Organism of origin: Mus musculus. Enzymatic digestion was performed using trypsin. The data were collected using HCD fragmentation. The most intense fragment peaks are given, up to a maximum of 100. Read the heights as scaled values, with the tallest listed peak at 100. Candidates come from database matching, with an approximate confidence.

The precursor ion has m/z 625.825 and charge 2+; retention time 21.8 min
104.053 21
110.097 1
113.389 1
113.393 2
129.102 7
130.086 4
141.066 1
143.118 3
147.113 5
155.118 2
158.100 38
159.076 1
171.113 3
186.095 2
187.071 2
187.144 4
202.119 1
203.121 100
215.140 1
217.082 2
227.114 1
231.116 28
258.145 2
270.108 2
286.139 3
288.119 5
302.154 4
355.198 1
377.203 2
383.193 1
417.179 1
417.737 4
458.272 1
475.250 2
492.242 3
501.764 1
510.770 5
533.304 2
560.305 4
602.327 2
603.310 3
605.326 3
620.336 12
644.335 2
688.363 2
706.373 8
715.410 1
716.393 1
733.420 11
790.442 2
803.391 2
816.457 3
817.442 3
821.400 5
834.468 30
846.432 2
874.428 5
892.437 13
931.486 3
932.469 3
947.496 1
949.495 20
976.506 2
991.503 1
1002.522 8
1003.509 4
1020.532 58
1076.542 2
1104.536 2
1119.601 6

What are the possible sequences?
MVADTISRTEK
Confidence: 99%
Not ruled out: none in contention

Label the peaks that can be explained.
104.053: imm. M
129.102: y1-H2O
130.086: y1-NH3
143.118: int VA-CO
147.113: y1
159.076: int AD-CO
171.113: int VA
187.071: int AD
187.144: int TI-CO
203.121: a2
215.140: int TI
217.082: int DT
231.116: b2
258.145: y2-H2O
270.108: int ADT-H2O
286.139: int VAD
288.119: int ADT
302.154: b3
377.203: y3
417.179: b4
417.737: y7++
458.272: int TISR
475.250: y8++
501.764: y9-H2O++
510.770: y9++
533.304: y4
560.305: y10++
602.327: y5-H2O
603.310: y5-NH3
620.336: y5
715.410: y6-H2O
716.393: y6-NH3
733.420: y6
816.457: y7-H2O
817.442: y7-NH3
834.468: y7
931.486: y8-H2O
932.469: y8-NH3
949.495: y8
1002.522: y9-H2O
1003.509: y9-NH3
1020.532: y9
1076.542: a10
1104.536: b10
1119.601: y10

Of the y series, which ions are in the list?
y1, y3, y4, y5, y6, y7, y8, y9 and y10.

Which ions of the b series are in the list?
b2, b3, b4 and b10.

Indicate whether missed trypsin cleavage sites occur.
Missed cleavage count: 1; located after R8.

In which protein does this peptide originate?
Villin-1 (Vil1, Q62468), residues 572 to 582.